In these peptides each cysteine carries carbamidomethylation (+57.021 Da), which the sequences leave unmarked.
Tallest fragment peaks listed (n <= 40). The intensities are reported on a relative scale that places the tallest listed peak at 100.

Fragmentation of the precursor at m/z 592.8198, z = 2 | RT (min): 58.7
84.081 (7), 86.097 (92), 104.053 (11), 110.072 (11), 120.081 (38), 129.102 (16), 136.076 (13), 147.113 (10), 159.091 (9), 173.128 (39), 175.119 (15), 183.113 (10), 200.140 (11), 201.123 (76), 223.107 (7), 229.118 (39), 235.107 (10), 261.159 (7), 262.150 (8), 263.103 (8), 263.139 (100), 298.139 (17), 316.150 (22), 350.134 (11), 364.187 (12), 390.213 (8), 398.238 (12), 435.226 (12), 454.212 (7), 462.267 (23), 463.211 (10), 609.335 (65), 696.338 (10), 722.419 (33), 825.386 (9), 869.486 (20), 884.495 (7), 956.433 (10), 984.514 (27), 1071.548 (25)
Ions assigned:
175.119: y1 +R
262.150: y2 +S
462.267: y4 +TV
609.335: y5 +F
722.419: y6 +L
869.486: y7 +F
984.514: y8 +D
1071.548: y9 +S
201.123: b2 +LS
316.150: b3 +D
183.113: b2-H2O
298.139: b3-H2O
173.128: a2
235.107: int. DF-CO
261.159: int. FL
263.103: int. DF
350.134: int. SDF
435.226: int. FTVS
86.097: immonium L/I
120.081: immonium F
Likeliest peptide: LSDFLFTVSR
Estimated confidence: 99%
Modified residues: none; Molecular formula: C55H85N13O16; Explained intensity: 64%; Backbone bonds with an ion: 8 of 9; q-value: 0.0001

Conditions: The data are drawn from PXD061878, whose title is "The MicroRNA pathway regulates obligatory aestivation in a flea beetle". Sample species: Psylliodes chrysocephalus. Sample details: material: whole body, adult females (pool of 4). Enzyme used for proteolysis: trypsin. The instrument in this experiment was Q Exactive; ions were fragmented by HCD.